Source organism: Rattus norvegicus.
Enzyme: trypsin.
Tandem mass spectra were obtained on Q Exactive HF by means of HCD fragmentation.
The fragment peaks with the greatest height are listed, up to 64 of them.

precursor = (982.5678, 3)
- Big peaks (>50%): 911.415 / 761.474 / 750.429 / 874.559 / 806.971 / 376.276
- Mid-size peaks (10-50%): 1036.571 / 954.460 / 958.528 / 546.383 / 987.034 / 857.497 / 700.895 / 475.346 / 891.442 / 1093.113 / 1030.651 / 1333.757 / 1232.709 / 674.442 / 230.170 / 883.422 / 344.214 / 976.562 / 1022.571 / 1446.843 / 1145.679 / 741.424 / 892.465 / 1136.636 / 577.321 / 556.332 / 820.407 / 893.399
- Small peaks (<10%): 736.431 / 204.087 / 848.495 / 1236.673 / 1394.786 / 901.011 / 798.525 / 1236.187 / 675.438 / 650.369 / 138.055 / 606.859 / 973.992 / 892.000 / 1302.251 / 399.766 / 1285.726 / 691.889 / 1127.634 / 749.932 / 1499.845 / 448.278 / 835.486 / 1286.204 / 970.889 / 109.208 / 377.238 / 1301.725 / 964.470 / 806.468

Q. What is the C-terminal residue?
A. Lysine, symbol K.

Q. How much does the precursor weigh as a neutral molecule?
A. That works out to 2944.682 Da: (m/z − 1.00728) × 3.

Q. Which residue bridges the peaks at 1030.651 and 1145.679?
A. The difference is 115.028, which corresponds to aspartate (D), residue mass 115.027.

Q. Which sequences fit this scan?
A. [TMT6plex]-NPK[TMT6plex]PSETSTVLTSDGVLSQAVK[TMT6plex] (high)

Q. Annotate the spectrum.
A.
- y1, 376.276
- y2, 475.346
- y3, 546.383
- y4, 674.442
- y5, 761.474
- y6, 874.559
- y8, 1030.651
- y9, 1145.679
- y10, 1232.709
- y11, 1333.757
- y12, 1446.843
- b1, 344.214
- b3, 798.525
- b3++, 399.766
- b6++, 556.332
- b7++, 606.859
- b8++, 650.369
- b9++, 700.895
- b10, 1499.845
- b10++, 750.429
- b11++, 806.971
- b12++, 857.497
- b13++, 901.011
- b14++, 958.528
- b15++, 987.034
- b16++, 1036.571
- b17++, 1093.113
- b18++, 1136.636
- b20++, 1236.187
- b9-H2O++, 691.889
- b10-H2O++, 741.424
- b12-H2O++, 848.495
- b13-H2O++, 892.000
- precursor-H2O+++, 976.562
- tag ion, 230.170